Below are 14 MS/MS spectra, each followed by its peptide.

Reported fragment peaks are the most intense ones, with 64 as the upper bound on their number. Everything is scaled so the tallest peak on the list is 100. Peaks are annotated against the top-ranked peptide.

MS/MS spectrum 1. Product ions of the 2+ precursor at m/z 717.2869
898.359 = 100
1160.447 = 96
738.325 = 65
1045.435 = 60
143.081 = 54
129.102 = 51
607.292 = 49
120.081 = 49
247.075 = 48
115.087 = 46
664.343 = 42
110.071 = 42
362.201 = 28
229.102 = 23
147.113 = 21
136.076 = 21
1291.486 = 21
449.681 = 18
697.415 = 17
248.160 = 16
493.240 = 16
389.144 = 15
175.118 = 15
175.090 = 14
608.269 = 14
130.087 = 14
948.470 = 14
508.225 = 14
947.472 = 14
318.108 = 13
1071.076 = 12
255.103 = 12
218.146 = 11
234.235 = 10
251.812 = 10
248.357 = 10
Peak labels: 147.113 y1 +K, 248.160 y2 +T, 362.201 y3 +N, 493.240 y4 +M, 607.292 y5 +N, 738.325 y6 +M, 898.359 y7 +C[Carbamidomethyl], 449.681 y7++, 1045.435 y8 +F, 1160.447 y9 +D, 1291.486 y10 +M, 143.081 b2 +AA, 389.144 b4 +MD, 129.102 y1-H2O, 130.087 y1-NH3, 115.087 a2, 247.075 int MD, 318.108 int AMD, 120.081 imm F
Putative peptide: AAMDFC[Carbamidomethyl]MNMNTK (prob. 99%)
Modified residues: carbamidomethylation on C6 | Calculated mass: 1432.5607 Da | Error: -1.0 ppm | Order not fixed by the main ion series: none

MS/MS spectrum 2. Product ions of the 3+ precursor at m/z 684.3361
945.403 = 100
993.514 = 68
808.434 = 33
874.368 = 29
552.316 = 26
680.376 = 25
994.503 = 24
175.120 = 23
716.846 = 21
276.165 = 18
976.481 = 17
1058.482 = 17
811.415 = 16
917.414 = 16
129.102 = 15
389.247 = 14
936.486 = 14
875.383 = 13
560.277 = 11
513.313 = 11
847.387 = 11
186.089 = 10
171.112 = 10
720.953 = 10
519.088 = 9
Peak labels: 175.120 y1 +R, 276.165 y2 +T, 389.247 y3 +L, 552.316 y4 +Y, 680.376 y5 +Q, 808.434 y6 +Q, 936.486 y7 +Q, 993.514 y8 +G, 874.368 b8, 945.403 b9 +A, 1058.482 b10 +L, 976.481 y8-NH3, 917.414 a9, 171.112 int LG, 186.089 int GQ
Putative peptide: RPFDGEDGALGQQQYLTR (prob. 99%)
Modified residues: none | Calculated mass: 2049.9868 Da | Error: -0.2 ppm | Order not fixed by the main ion series: R1-G8

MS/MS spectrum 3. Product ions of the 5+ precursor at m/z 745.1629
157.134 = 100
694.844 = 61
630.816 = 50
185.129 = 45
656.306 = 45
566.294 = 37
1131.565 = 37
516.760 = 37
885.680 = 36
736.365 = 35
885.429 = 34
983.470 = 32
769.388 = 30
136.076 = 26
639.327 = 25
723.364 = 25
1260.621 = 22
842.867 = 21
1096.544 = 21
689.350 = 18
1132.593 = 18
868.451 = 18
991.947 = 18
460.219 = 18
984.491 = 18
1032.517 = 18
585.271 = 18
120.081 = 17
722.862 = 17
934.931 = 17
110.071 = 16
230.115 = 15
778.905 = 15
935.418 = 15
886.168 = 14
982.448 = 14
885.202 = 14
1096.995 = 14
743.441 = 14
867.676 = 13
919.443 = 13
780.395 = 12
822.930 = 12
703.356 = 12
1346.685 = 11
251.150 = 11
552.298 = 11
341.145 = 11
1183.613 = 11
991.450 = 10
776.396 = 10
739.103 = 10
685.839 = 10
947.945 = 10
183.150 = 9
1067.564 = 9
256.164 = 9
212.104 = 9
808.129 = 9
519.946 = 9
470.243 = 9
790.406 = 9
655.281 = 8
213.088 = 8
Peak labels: 470.243 y4, 585.271 y5 +D, 656.306 y6 +A, 769.388 y7 +L, 868.451 y8 +V, 1183.613 y11 +SLD, 1346.685 y12 +Y, 778.905 y14++ +PL, 185.129 b2 +AL, 256.164 b3 +A, 934.931 b17++, 157.134 a2, 689.350 int PLYSLD, 110.071 imm H, 120.081 imm F, 136.076 imm Y
Putative peptide: ALASDFPHISAC[Carbamidomethyl]AHEFNPLSPLYSLDVLADASHR (prob. 90%)
Modified residues: carbamidomethylation on C12 | Calculated mass: 3720.7995 Da | Error: -5.7 ppm | Order not fixed by the main ion series: A1-L2, S4-N17, P18-S20, P21-L22, S24-D26, A31-R34

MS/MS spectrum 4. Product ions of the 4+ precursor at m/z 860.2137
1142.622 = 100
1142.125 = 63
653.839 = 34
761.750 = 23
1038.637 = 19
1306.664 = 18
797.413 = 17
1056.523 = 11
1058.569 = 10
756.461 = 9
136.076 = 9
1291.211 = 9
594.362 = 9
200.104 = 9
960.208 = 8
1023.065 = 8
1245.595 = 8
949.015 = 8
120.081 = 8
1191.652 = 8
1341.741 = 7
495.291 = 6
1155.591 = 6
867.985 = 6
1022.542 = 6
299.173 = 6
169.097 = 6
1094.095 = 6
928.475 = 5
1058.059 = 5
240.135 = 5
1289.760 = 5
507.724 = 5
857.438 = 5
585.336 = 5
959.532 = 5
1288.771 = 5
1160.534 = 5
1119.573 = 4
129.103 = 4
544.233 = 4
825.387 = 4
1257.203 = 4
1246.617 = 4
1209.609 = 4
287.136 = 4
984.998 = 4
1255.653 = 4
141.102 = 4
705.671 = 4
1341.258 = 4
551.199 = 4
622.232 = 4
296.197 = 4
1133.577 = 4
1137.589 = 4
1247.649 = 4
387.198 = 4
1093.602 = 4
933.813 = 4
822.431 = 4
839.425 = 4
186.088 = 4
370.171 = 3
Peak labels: 756.461 y7, 1038.637 y10 +PGK, 1288.771 y12 +HL, 949.015 y17++, 1022.542 y18++ +F, 1058.059 y19++ +A, 1093.602 y20++ +A, 1142.125 y21++ +P, 761.750 y21+++, 1191.652 y22++ +V, 1291.211 y24++ +AQ, 959.532 y27+++ +PVV, 186.088 b3 +GGA, 287.136 b4 +T, 857.438 b10, 928.475 b11 +A, 1056.523 b12 +Q, 1155.591 b13 +V, 129.103 y1-H2O, 370.171 b5-H2O, 544.233 b7-H2O, 839.425 b10-H2O, 1137.589 b13-H2O, 1306.664 b15-NH3, 141.102 int PA-CO, 169.097 int PA, 200.104 int AQ, 240.135 int PAA, 296.197 int PVV, 299.173 int VAQ, 495.291 int PVVAQ, 594.362 int PVVAQV, 120.081 imm F, 136.076 imm Y, 1058.569 y19++ isotope, 1094.095 y20++ isotope, 1142.622 y21++ isotope
Putative peptide: GGATTSSPVVAQVPAAFYMQSVHLPGKPQTLAVK (prob. 90%)
Modified residues: none | Calculated mass: 3436.8177 Da | Error: +2.3 ppm | Order not fixed by the main ion series: G1-A3, T5-S7, P8-V10, Y18-V22, H23-L24, P25-K27, P28-K34

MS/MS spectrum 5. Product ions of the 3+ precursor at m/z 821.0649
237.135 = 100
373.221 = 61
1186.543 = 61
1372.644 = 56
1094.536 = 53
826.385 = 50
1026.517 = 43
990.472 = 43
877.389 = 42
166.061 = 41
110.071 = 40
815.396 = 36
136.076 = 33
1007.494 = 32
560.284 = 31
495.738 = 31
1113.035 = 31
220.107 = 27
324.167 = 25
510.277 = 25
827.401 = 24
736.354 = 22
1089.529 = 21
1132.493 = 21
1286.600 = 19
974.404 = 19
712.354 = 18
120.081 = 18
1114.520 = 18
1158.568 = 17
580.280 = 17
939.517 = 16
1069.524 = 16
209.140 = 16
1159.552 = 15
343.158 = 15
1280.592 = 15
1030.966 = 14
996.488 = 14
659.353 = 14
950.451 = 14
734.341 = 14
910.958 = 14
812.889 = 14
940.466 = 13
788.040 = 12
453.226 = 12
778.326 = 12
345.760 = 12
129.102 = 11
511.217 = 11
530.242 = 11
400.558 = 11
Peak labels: 373.221 y3 +PTR, 510.277 y4 +H, 712.354 y6 +AM, 826.385 y7 +N, 1026.517 y9 +SI, 1186.543 y10 +C[Carbamidomethyl], 1372.644 y12 +SV, 736.354 y13++ +V, 1069.524 y19++, 1113.035 y20++ +S, 788.040 y21+++ +H, 237.135 b2 +VH, 324.167 b3 +S, 877.389 b8, 990.472 b9 +L, 495.738 b9++, 1089.529 b10 +V, 453.226 b4-H2O, 1158.568 b11-H2O, 209.140 a2, 815.396 parent-NH3+++, 110.071 imm H, 120.081 imm F, 136.076 imm Y
Putative peptide: VHSFGGEYLVSVC[Carbamidomethyl]SINAMHPTR (prob. 99%)
Modified residues: carbamidomethylation on C13 | Calculated mass: 2460.1678 Da | Error: +2.0 ppm | Order not fixed by the main ion series: F4-Y8, S11-V12, S14-I15, A17-M18, P20-R22

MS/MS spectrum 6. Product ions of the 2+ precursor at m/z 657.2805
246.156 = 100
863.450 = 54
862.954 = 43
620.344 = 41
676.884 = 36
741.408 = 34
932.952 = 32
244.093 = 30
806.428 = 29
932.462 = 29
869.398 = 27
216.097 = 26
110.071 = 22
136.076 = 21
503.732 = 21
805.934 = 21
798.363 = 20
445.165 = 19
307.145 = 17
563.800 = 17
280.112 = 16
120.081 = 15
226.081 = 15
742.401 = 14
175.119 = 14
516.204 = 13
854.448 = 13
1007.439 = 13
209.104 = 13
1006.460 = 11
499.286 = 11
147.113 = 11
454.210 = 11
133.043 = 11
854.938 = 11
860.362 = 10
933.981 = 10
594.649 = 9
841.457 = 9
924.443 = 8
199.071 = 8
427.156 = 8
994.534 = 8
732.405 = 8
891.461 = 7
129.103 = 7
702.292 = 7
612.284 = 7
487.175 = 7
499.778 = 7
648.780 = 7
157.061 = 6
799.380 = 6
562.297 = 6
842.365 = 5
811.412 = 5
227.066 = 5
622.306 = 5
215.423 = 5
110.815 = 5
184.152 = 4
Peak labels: 147.113 y1 +K, 307.145 y2 +C[Carbamidomethyl], 454.210 y3 +F, 612.284 y5 +SA, 798.363 y6 +W, 869.398 y7 +A, 1006.460 y8 +H, 503.732 y8++, 445.165 b3 +C[Carbamidomethyl]FH, 516.204 b4 +A, 702.292 b5 +W, 860.362 b7 +SA, 1007.439 b8 +F, 129.103 y1-H2O, 427.156 b3-H2O, 133.043 a1, 280.112 a2, 648.780 parent-NH3++, 110.071 imm H, 120.081 imm F
Putative peptide: C[Carbamidomethyl]FHAWSAFC[Carbamidomethyl]K (prob. 99%)
Modified residues: carbamidomethylation on C1 and carbamidomethylation on C9 | Calculated mass: 1312.5481 Da | Error: -1.3 ppm | Order not fixed by the main ion series: C1-F2, S6-A7

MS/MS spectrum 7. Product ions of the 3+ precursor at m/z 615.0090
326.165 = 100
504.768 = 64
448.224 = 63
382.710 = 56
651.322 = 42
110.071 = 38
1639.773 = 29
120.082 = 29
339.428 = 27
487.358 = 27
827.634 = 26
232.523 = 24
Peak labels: 651.322 b5, 326.165 b5++, 382.710 b6++ +L, 448.224 b7++ +M, 504.768 b8++ +L, 110.071 imm H
Putative peptide: RDLEHLMLLIGELYK (prob. 90%)
Modified residues: none | Calculated mass: 1842.0073 Da | Error: -1.2 ppm | Order not fixed by the main ion series: R1-H5, L9-K15

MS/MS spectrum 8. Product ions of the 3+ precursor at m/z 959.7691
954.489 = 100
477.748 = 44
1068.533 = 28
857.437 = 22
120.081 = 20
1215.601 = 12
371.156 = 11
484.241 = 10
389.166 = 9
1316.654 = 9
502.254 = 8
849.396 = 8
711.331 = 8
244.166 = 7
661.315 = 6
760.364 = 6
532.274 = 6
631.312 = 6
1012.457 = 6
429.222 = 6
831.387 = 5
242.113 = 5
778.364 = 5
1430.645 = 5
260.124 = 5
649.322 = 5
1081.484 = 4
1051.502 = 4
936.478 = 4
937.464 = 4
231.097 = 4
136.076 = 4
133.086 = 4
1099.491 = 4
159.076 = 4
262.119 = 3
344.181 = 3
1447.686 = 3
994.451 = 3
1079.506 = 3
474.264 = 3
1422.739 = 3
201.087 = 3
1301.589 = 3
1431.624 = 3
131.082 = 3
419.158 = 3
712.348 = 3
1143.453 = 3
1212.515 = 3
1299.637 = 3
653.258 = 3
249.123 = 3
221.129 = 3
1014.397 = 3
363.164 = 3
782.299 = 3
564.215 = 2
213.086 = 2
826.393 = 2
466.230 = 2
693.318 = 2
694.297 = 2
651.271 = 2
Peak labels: 244.166 y2 +PK, 532.274 y5 +SSN, 661.315 y6 +E, 857.437 y8 +PV, 429.222 y8++, 954.489 y9 +P, 477.748 y9++, 1068.533 y10 +N, 1215.601 y11 +F, 1316.654 y12 +T, 1447.686 y13 +M, 159.076 b2 +SA, 260.124 b3 +T, 389.166 b4 +E, 502.254 b5 +L, 649.322 b6 +F, 778.364 b7 +E, 849.396 b8 +A, 1012.457 b9 +Y, 1099.491 b10 +S, 936.478 y9-H2O, 937.464 y9-NH3, 1051.502 y10-NH3, 242.113 b3-H2O, 371.156 b4-H2O, 484.241 b5-H2O, 631.312 b6-H2O, 831.387 b8-H2O, 994.451 b9-H2O, 1081.484 b10-H2O, 1212.515 b11-H2O, 131.082 a2, 201.087 int EA, 213.086 int TE-H2O, 221.129 int TF-CO, 231.097 int TE, 249.123 int TF, 262.119 int FN, 344.181 int TEL, 363.164 int TFN, 419.158 int SMAE, 120.081 imm F, 136.076 imm Y
Putative peptide: SATELFEAYSMAEMTFNPPVESSNPK (prob. 99%)
Modified residues: none | Calculated mass: 2876.2885 Da | Error: -1.0 ppm | Order not fixed by the main ion series: S1-A2, M11-E13, P19-V20, S22-N24, P25-K26

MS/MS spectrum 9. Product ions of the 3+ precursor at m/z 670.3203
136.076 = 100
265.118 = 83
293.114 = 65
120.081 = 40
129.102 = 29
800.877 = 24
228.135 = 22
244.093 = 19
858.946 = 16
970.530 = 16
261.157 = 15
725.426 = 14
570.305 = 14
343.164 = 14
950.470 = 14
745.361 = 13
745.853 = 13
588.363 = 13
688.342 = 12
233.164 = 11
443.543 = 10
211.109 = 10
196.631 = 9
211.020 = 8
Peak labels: 261.157 y2 +NK, 588.363 y5 +TLL, 725.426 y6 +H, 970.530 y8 +NM, 745.361 y12++, 293.114 b2 +YE, 129.102 y1-H2O, 800.877 y13-NH3++, 265.118 a2, 228.135 int VQ, 244.093 int QD, 343.164 int VQD, 120.081 imm F, 136.076 imm Y
Putative peptide: YEVQDFQENMHTLLNK (prob. 90%)
Modified residues: none | Calculated mass: 2007.9360 Da | Error: +1.5 ppm | Order not fixed by the main ion series: Y1-E2, V3-Q4, D5-E8, N9-M10, T12-L14, N15-K16

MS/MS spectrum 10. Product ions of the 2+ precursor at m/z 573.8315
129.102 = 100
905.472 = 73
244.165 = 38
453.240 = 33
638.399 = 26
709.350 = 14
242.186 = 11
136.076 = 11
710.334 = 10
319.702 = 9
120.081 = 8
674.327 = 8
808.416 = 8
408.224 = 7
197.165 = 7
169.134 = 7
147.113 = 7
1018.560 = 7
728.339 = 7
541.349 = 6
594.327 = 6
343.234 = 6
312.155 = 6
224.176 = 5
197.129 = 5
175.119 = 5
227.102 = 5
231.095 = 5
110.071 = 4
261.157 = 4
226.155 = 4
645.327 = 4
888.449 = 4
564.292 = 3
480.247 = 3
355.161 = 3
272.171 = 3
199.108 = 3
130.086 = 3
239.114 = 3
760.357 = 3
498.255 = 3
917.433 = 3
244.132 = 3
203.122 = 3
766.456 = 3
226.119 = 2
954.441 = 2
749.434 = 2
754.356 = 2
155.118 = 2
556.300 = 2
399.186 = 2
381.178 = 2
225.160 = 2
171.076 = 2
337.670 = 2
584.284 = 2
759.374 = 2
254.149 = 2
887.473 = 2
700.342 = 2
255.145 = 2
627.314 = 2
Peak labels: 147.113 y1 +K, 261.157 y2 +N, 408.224 y3 +F, 594.327 y5 +SV, 709.350 y6 +D, 808.416 y7 +V, 905.472 y8 +P, 453.240 y8++, 1018.560 y9 +L, 242.186 b2 +KL, 129.102 y1-H2O, 130.086 y1-NH3, 244.132 y2-NH3, 888.449 y8-NH3, 224.176 b2-H2O, 225.160 b2-NH3, 312.155 int PVD, 399.186 int PVDS, 498.255 int PVDSV, 645.327 int PVDSVF, 120.081 imm F
Putative peptide: KLPVDSVFNK (prob. 99%)
Modified residues: none | Calculated mass: 1145.6445 Da | Error: +3.5 ppm | Order not fixed by the main ion series: S6-V7

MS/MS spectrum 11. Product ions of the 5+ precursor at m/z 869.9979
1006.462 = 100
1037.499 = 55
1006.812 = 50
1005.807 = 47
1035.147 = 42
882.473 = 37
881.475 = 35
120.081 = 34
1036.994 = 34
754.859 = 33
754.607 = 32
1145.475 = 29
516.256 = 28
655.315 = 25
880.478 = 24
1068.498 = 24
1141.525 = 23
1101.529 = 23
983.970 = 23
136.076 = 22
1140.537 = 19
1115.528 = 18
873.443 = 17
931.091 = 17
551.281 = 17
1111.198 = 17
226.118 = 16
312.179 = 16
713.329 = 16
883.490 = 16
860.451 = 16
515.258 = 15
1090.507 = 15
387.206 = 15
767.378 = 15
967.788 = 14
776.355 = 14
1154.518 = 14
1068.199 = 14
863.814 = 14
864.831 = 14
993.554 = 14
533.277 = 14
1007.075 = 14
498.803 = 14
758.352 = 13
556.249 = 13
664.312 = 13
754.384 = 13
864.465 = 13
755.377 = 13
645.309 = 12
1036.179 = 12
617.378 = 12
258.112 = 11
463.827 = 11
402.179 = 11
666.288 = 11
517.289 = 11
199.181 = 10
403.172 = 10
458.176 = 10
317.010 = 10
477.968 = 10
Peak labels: 312.179 y2 +HR, 556.249 y4 +ED, 655.315 y5 +V, 754.384 y6 +V, 1140.537 y9 +EEQ, 1141.525 y19++, 1005.807 y25+++, 387.206 b3 +LLC[Carbamidomethyl], 516.256 b4 +E, 758.352 b6 +QN, 1145.475 b9 +EEE, 1101.529 b18++, 199.181 a2, 120.081 imm F
Putative peptide: LLC[Carbamidomethyl]EQNEEEVSPQLFTFHEAVSQMVEMEEQVVEDHR (prob. 90%)
Modified residues: carbamidomethylation on C3 | Calculated mass: 4344.9613 Da | Error: -1.9 ppm | Order not fixed by the main ion series: L1-C3, Q5-N6, V10-S11, P12-F17, E19-M27, E28-Q30, E33-D34, H35-R36

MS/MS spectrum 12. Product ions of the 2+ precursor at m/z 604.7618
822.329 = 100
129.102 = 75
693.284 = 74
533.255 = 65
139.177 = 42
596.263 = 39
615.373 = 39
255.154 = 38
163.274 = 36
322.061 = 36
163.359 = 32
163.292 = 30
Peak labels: 533.255 y4, 693.284 y5 +C[Carbamidomethyl], 822.329 y6 +E
Putative peptide: SGNKEC[Carbamidomethyl]PTC[Carbamidomethyl]R (prob. 90%)
Modified residues: carbamidomethylation on C6 and carbamidomethylation on C9 | Calculated mass: 1207.5074 Da | Error: +1.4 ppm | Order not fixed by the main ion series: S1-K4, P7-R10

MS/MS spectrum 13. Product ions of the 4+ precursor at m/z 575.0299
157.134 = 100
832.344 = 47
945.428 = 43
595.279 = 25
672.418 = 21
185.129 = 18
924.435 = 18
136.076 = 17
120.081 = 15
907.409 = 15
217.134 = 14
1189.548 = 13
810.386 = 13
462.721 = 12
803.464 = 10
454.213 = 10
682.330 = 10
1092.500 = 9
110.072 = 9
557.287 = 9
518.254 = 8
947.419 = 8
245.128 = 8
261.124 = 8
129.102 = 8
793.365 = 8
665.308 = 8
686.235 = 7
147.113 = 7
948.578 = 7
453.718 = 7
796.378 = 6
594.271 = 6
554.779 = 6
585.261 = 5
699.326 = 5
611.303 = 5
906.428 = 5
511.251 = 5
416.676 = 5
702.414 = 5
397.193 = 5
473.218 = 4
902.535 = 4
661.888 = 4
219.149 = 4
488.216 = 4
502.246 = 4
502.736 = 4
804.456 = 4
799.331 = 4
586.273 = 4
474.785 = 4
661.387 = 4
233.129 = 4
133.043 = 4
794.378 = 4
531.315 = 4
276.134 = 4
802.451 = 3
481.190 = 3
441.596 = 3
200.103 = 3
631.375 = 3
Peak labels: 147.113 y1 +K, 557.287 y4 +C[Carbamidomethyl]HL, 832.344 y6 +C[Carbamidomethyl]D, 416.676 y6++, 945.428 y7 +I, 473.218 y7++, 1092.500 y8 +F, 1189.548 y9 +P, 595.279 y9++, 397.193 y9+++, 185.129 b2 +AI, 682.330 b6, 554.779 b10++, 129.102 y1-H2O, 586.273 y9-H2O++, 665.308 b6-NH3, 157.134 a2, 200.103 int AQ, 217.134 int PF-CO, 245.128 int PF, 110.072 imm H, 120.081 imm F, 133.043 imm C(cam)
Putative peptide: AIQTMHLAQNPFIC[Carbamidomethyl]DC[Carbamidomethyl]HLK (prob. 90%)
Modified residues: carbamidomethylation on C14 and carbamidomethylation on C16 | Calculated mass: 2296.0915 Da | Error: -0.4 ppm | Order not fixed by the main ion series: A1-I2, Q3-H6, L7-N10, C14-D15, C16-L18

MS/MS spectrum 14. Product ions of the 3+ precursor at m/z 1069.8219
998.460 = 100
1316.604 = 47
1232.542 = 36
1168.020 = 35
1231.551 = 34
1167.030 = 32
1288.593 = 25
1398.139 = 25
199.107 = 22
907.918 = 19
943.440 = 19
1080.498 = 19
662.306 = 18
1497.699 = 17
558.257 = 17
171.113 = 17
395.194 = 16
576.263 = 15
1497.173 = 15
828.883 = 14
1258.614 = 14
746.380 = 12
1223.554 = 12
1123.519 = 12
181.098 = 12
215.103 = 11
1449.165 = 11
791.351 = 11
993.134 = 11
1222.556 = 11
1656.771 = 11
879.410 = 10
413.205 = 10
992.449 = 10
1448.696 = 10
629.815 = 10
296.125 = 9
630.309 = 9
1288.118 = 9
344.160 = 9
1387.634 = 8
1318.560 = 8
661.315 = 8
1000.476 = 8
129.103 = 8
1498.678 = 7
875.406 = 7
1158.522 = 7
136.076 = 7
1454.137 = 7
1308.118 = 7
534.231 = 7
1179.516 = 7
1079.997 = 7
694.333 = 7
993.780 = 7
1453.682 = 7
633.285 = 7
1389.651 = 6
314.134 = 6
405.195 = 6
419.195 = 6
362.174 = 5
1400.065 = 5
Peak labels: 405.195 y3 +EEK, 534.231 y4 +E, 662.306 y6 +GA, 791.351 y7 +E, 1258.614 y11, 629.815 y11++, 1387.634 y12 +E, 694.333 y12++, 1656.771 y15 +GPD, 828.883 y15++, 879.410 y16++ +T, 907.918 y17++ +G, 943.440 y18++ +A, 1079.997 y20++ +C[Carbamidomethyl]I, 1123.519 y21++ +S, 1167.030 y22++ +S, 1231.551 y23++ +E, 1316.604 y25++ +GL, 1398.139 y26++ +Y, 1497.173 y28++ +PT, 998.460 y28+++, 215.103 b2 +VD, 413.205 b4 +PT, 576.263 b5 +Y, 633.285 b6 +G, 746.380 b7 +L, 875.406 b8 +E, 129.103 y1-H2O, 1158.522 y22-NH3++, 1222.556 y23-H2O++, 395.194 b4-H2O, 558.257 b5-H2O, 171.113 int GL, 181.098 int PT-H2O, 199.107 int PT, 296.125 int DPT-H2O, 314.134 int DPT, 344.160 int PTY-H2O, 362.174 int PTY, 419.195 int PTYG, 136.076 imm Y
Putative peptide: VDPTYGLESSC[Carbamidomethyl]IAGTGPDEPEKLEGAEEEK (prob. 99%)
Modified residues: carbamidomethylation on C11 | Calculated mass: 3206.4449 Da | Error: -0.3 ppm | Order not fixed by the main ion series: V1-D2, P3-T4, C11-I12, G16-D18, P20-L23, G25-A26, E28-K30

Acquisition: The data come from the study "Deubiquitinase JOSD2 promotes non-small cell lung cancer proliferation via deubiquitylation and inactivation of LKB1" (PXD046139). In terms of species, the sample is from Homo sapiens. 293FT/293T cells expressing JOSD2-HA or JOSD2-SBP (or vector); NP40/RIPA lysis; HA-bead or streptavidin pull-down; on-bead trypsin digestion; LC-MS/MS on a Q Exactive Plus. Sample details: material: cell lysate affinity pull-down. Proteins were digested with trypsin. Fragmentation by HCD; spectra measured on Q Exactive Plus.